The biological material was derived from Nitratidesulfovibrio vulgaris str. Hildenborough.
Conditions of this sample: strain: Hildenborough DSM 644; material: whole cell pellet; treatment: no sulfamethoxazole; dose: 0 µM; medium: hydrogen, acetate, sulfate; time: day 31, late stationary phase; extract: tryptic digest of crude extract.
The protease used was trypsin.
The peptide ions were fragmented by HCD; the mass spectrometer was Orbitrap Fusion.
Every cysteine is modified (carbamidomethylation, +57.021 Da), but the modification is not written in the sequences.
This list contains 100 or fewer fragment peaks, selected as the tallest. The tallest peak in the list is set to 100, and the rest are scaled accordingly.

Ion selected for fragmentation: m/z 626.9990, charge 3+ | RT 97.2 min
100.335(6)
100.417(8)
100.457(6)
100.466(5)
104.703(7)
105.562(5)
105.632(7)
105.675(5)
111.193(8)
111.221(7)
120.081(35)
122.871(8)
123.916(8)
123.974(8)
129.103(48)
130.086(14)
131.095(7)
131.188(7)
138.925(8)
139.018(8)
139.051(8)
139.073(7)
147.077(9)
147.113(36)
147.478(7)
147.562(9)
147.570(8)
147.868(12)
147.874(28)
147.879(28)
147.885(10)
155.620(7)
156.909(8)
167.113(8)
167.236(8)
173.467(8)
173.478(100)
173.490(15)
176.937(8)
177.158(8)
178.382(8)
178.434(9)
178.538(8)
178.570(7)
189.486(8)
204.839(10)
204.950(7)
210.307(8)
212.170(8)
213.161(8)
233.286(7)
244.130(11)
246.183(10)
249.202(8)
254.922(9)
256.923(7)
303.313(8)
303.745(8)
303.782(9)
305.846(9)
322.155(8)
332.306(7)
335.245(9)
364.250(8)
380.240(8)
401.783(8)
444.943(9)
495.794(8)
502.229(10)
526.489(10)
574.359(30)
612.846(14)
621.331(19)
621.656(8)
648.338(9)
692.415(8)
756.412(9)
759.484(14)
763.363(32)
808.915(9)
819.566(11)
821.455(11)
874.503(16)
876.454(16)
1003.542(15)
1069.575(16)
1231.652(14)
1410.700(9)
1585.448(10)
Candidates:
* KDSAFVDIEDGKGGTIVK (0.99)
Mods: none; Precursor error: +0.9 ppm; Intensity explained: 30%; Bond coverage: 9 of 17; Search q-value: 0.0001; Protein: DNA-directed RNA polymerase subunit beta (rpoB, Q727C7); Residues: 247-264; Organism: Nitratidesulfovibrio vulgaris; Precursor neutral mass: 1877.975 Da
Fragment annotation:
- 147.11: y1
- 246.18: y2
- 574.36: y6
- 759.48: y8
- 380.24: y8(2+)
- 874.50: y9
- 1003.54: y10
- 1231.65: y12
- 244.13: b2
- 648.34: b6
- 763.36: b7
- 876.45: b8
- 129.10: y1-H2O
- 130.09: y1-NH3
- 621.33: p-NH3(3+)
- 120.08: immonium F